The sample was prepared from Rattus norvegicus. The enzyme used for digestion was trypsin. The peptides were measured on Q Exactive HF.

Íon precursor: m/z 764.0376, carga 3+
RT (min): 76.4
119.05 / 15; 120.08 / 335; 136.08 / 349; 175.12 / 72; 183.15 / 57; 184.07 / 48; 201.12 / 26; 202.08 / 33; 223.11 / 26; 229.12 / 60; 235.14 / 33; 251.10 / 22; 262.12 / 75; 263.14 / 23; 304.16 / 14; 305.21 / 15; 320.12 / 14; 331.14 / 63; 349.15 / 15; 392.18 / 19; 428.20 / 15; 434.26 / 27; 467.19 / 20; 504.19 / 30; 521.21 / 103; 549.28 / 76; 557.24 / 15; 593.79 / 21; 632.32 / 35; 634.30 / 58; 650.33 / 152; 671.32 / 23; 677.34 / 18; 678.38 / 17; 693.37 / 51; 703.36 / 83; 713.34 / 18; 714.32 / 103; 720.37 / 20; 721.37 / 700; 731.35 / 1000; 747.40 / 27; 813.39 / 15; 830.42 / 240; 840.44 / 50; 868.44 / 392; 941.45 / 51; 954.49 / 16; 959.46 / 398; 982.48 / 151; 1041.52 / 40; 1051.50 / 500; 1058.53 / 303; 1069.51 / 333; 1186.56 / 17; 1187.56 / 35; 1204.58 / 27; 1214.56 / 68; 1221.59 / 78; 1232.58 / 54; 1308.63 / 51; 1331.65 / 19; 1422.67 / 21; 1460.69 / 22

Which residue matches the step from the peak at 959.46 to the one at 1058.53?
The match is valine (V): gap 99.07, residue mass 99.07.

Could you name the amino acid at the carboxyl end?
Arginine, i.e. R.

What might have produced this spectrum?
- [+304.2071]-EDTAFNSYVEVPIGC[+57.0215]ER	0.99

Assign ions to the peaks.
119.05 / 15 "unknown"; 120.08 / 335 "Imm-F"; 136.08 / 349 "Imm-Y"; 175.12 / 72 "y1"; 183.15 / 57 "unknown"; 184.07 / 48 "int NS-H2O"; 201.12 / 26 "int VE-CO"; 202.08 / 33 "int NS"; 223.11 / 26 "int SY-CO"; 229.12 / 60 "int VE"; 235.14 / 33 "int YV-CO"; 251.10 / 22 "int SY"; 262.12 / 75 "int FN"; 263.14 / 23 "int YV"; 304.16 / 14 "y2"; 305.21 / 15 "cleaved tag"; 320.12 / 14 "unknown"; 331.14 / 63 "int IGC[+57.0215]"; 349.15 / 15 "int FNS"; 392.18 / 19 "int YVE"; 428.20 / 15 "int PIGC[+57.0215]"; 434.26 / 27 "b1"; 467.19 / 20 "unknown"; 504.19 / 30 "y4-NH3"; 521.21 / 103 "y4"; 549.28 / 76 "b2"; 557.24 / 15 "int PIGC[+57.0215]E"; 593.79 / 21 "unknown"; 632.32 / 35 "b3-H2O"; 634.30 / 58 "y5"; 650.33 / 152 "b3"; 671.32 / 23 "unknown"; 677.34 / 18 "unknown"; 678.38 / 17 "unknown"; 693.37 / 51 "a4"; 703.36 / 83 "b4-H2O"; 713.34 / 18 "y6-H2O"; 714.32 / 103 "y6-NH3"; 720.37 / 20 "unknown"; 721.37 / 700 "b4"; 731.35 / 1000 "y6"; 747.40 / 27 "unknown"; 813.39 / 15 "y7-NH3"; 830.42 / 240 "y7"; 840.44 / 50 "a5"; 868.44 / 392 "b5"; 941.45 / 51 "y8-H2O"; 954.49 / 16 "a6"; 959.46 / 398 "y8"; 982.48 / 151 "b6"; 1041.52 / 40 "a7"; 1051.50 / 500 "b7-H2O"; 1058.53 / 303 "y9"; 1069.51 / 333 "b7"; 1186.56 / 17 "unknown"; 1187.56 / 35 "unknown"; 1204.58 / 27 "a8"; 1214.56 / 68 "b8-H2O"; 1221.59 / 78 "y10"; 1232.58 / 54 "b8"; 1308.63 / 51 "y11"; 1331.65 / 19 "b9"; 1422.67 / 21 "y12"; 1460.69 / 22 "b10"

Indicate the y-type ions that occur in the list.
y1, y2, y4, y5, y6, y7, y8, y9, y10, y11 and y12.

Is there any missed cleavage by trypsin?
None present.

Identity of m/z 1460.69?
m/z 1460.69 corresponds to b10, i.e. the first 10 residues (EDTAFNSYVE), charge 1+.